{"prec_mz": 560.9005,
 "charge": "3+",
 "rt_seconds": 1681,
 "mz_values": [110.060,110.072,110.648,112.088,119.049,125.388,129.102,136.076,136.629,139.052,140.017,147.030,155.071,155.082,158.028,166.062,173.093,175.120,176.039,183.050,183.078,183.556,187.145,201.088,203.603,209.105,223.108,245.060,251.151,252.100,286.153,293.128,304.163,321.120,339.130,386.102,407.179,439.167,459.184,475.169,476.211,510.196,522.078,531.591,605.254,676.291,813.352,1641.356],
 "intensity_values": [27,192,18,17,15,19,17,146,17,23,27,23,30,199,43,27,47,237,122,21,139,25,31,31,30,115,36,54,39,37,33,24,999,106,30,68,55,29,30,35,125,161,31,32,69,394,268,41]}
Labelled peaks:
110.072: imm(H)
112.088: imm(R-NH3)
136.076: imm(Y)
173.093: internal AE-CO
175.120: y1
183.078: internal AE-H2O
201.088: internal AE
209.105: internal HA
251.151: internal IH
286.153: y2-H2O
304.163: y2
407.179: y7^2
459.184: y4-NH3
476.211: y4
605.254: y5
676.291: y6
813.352: y7
Putative peptide: (+43.01)-EAC(+57.02)SYTIHAEGDER
Conf.: very likely
Mods: carbamylation on the N-terminus and carbamidomethylation on C3 | Formula: C67H101N21O28S | Error: -2.9 ppm | Share of listed intensity explained: 68% | Bond coverage: 6 of 13

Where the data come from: organism=Homo sapiens. Proteins were subjected to digestion with trypsin. Ions fragmented via HCD.